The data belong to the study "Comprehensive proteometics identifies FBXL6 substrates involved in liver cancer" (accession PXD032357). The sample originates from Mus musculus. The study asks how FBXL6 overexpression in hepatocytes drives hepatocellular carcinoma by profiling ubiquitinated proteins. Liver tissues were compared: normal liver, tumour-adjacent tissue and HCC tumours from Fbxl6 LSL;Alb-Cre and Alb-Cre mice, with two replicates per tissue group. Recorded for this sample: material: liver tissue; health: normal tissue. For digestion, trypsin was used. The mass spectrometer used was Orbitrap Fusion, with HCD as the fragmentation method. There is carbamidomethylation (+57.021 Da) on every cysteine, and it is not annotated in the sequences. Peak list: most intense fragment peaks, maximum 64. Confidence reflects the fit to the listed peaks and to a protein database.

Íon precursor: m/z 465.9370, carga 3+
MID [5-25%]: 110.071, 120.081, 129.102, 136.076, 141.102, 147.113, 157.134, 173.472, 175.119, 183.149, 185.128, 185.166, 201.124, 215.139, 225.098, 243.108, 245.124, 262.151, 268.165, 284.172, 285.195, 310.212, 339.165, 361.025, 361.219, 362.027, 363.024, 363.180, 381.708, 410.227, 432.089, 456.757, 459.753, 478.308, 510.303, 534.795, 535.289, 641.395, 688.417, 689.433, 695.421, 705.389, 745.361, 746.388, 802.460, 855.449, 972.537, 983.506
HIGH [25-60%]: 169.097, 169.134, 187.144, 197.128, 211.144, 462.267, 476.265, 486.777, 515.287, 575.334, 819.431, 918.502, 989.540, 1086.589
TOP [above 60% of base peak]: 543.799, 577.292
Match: LPVPAVK(+114.04)DTVSR
P(correct): 0.99
Next best: none
Modified residues: a diglycine remnant of ubiquitin on K7
Explained intensity: 55%
Bond coverage: 10 of 11
Species: Mus musculus
Precursor neutral mass: 1394.789 Da
Order taken from the database: L1-P2
Fragment annotation: {"175.119": "y1+", "262.151": "y2+", "361.219": "y3+", "462.267": "y4+", "577.292": "y5+", "819.431": "y6+", "918.502": "y7+", "459.753": "y7++", "989.540": "y8+", "1086.589": "y9+", "543.799": "y9++", "211.144": "b2+", "310.212": "b3+", "245.124": "y2-NH3+", "534.795": "y9-H2O++", "535.289": "y9-NH3++", "183.149": "a2+", "141.102": "PA-CO internal", "169.097": "PA internal", "169.134": "PV-CO internal", "197.128": "PV internal", "201.124": "TV internal", "268.165": "VPA internal", "510.303": "PAVK(+114.04) internal"}